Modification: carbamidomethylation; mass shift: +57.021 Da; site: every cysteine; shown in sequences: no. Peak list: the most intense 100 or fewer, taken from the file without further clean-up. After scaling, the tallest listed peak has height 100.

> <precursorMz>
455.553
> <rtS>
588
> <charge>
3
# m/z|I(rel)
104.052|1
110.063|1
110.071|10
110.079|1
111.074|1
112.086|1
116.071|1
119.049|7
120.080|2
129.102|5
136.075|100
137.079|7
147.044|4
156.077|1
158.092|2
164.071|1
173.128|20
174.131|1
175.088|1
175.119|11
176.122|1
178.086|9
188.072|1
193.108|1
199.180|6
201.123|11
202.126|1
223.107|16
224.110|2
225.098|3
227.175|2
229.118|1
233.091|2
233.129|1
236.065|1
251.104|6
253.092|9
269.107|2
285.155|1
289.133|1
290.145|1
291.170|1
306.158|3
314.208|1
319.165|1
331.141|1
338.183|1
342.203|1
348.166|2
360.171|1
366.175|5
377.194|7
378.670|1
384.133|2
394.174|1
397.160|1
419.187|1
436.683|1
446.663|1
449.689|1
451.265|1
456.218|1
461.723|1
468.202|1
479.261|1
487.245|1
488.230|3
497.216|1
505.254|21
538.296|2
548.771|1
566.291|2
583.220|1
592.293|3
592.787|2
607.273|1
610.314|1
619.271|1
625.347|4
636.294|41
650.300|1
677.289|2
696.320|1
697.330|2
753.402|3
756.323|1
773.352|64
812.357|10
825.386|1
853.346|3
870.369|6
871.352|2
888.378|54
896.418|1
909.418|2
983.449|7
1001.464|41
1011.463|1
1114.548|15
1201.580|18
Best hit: YSLLDHMQAMR
Probability: 0.99
Runners-up: none found
Elemental formula: C58H93N17O17S2 | Intensity explained: 85% | Backbone bonds with an ion: 10 of 10 | Measured neutral mass: 1363.637 Da | Residues whose order the peaks leave open: none
Assignments: y(1) 175.119 | y(2) 306.158 | y(3) 377.194 | y(4) 505.254 | y(5) 636.294 | y(6) 773.352 | y(7) 888.378 | y(8) 1001.464 | y(9) 1114.548 | y(10) 1201.580 | b(2) 251.104 | b(5) 592.293 | y(1)-NH3 158.092 | y(2)-NH3 289.133 | y(3)-NH3 360.171 | y(4)-H2O 487.245 | y(4)-NH3 488.230 | y(5)-NH3 619.271 | y(6)-NH3 756.323 | y(6)-NH3++ 378.670 | y(7)-H2O 870.369 | y(7)-NH3 871.352 | y(8)-H2O 983.449 | y(9)-H2O++ 548.771 | b(2)-H2O 233.091 | a(2) 223.107 | int. SL-CO 173.128 | int. LL-CO 199.180 | int. SL 201.123 | int. DH-CO 225.098 | int. LL 227.175 | int. LD 229.118 | int. DH 253.092 | int. HM 269.107 | int. SLL 314.208 | int. MQA 331.141 | int. LLD 342.203 | int. LDH 366.175 | int. DHM 384.133 | int. HMQA 468.202 | int. LLDH 479.261 | int. LDHM 497.216 | Imm-M 104.052 | Imm-H 110.071 | Imm-R-NH3 112.086 | Imm-Y 136.075 | Imm-H isotope 111.074 | Imm-Y isotope 137.079 | int. SL-CO isotope 174.131 | y(1) isotope 176.122 | int. SL isotope 202.126 | a(2) isotope 224.110

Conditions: Enzymatic digestion was performed using trypsin. Spectra from Orbitrap Fusion Lumos.